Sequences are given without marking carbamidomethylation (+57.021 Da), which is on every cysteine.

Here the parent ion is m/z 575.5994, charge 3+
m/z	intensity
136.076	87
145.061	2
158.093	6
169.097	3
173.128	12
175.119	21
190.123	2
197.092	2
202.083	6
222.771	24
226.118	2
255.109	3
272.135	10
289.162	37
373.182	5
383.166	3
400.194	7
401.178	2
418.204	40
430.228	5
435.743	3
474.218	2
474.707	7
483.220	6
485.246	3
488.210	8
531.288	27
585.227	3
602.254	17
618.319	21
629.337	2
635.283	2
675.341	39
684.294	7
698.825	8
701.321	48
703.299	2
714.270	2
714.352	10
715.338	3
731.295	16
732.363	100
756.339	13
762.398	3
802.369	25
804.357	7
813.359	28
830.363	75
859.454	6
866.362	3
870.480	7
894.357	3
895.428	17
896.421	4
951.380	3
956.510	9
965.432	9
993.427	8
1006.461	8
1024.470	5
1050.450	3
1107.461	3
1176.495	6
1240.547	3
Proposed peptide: VNDRTDEYGGSLENR
Confidence in the match: secure
Calculated mass: 1723.7762 Da
Intensity explained: 82%
From protein: 12-oxophytodienoate reductase 2 (KK1_025475, A0A151SD44)
Taxon: Cajanus cajan
Neutral mass: 1723.776 Da
Matched peaks: 136.076: Y immonium | 145.061: internal GS | 158.093: y1-NH3 | 175.119: y1 | 197.092: b2-NH3 | 202.083: internal GGS | 272.135: y2-NH3 | 289.162: y2 | 373.182: internal DRT | 400.194: y3-H2O | 401.178: y3-NH3 | 418.204: y3 | 485.246: b4 | 488.210: b8-H2O 2+ | 531.288: y4 | 618.319: y5 | 675.341: y6 | 684.294: b6-NH3 | 698.825: y12 2+ | 701.321: b6 | 714.352: y7-H2O | 715.338: y7-NH3 | 732.363: y7 | 756.339: y13 2+ | 802.369: a7 | 804.357: y14-H2O 2+ | 813.359: y14 2+ | 830.363: b7 | 895.428: y8 | 965.432: a8 | 993.427: b8 | 1006.461: y9-H2O | 1024.470: y9 | 1050.450: b9 | 1107.461: b10 | 1176.495: b11-H2O | 1240.547: y11

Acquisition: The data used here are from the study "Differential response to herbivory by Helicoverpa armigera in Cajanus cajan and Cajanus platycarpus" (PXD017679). Organism of origin: Cajanus cajan. The sample: material: leaf. Digest: trypsin. Run on Q Exactive HF.